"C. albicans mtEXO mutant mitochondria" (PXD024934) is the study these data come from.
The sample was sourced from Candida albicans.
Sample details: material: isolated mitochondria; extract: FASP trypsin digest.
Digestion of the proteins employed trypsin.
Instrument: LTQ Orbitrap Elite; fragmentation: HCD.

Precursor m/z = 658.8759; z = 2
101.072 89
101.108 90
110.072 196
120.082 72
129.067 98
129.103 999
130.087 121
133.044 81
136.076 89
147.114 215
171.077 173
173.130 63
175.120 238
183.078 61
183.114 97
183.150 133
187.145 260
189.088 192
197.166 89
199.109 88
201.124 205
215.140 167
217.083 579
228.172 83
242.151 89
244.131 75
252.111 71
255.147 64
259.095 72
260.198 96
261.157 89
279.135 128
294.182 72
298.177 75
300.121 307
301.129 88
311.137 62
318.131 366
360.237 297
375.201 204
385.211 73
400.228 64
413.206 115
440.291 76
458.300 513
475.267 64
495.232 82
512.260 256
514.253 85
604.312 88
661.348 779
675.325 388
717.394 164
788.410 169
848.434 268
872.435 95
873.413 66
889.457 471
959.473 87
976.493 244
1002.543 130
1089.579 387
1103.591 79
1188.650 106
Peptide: KVIQMLEDGKR
Confidence in the match: high
Modifications: none; Formula: C56H101N17O17S; Theoretical neutral mass: 1315.7282 Da; Error: +6.9 ppm; Bonds covered: 9 of 10; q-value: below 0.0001; Source protein: Obg-like ATPase 1 (YBN5, A0A1D8PDE8); Location: 192-202
Peak assignments:
101.072 89 Imm-Q
101.108 90 a1
110.072 196 ?
120.082 72 ?
129.067 98 ?
129.103 999 ?
130.087 121 ?
133.044 81 ?
136.076 89 ?
147.114 215 ?
171.077 173 ?
173.130 63 ?
175.120 238 y1
183.078 61 ?
183.114 97 ?
183.150 133 ?
187.145 260 ?
189.088 192 ?
197.166 89 ?
199.109 88 ?
201.124 205 ?
215.140 167 ?
217.083 579 ?
228.172 83 b2
242.151 89 ?
244.131 75 ?
252.111 71 ?
255.147 64 ?
259.095 72 ?
260.198 96 ?
261.157 89 ?
279.135 128 ?
294.182 72 ?
298.177 75 ?
300.121 307 ?
301.129 88 ?
311.137 62 ?
318.131 366 ?
360.237 297 y3
375.201 204 ?
385.211 73 ?
400.228 64 ?
413.206 115 ?
440.291 76 ?
458.300 513 ?
475.267 64 y4
495.232 82 ?
512.260 256 ?
514.253 85 ?
604.312 88 y5
661.348 779 ?
675.325 388 ?
717.394 164 y6
788.410 169 ?
848.434 268 y7
872.435 95 ?
873.413 66 ?
889.457 471 ?
959.473 87 y8-NH3
976.493 244 y8
1002.543 130 ?
1089.579 387 y9
1103.591 79 ?
1188.650 106 y10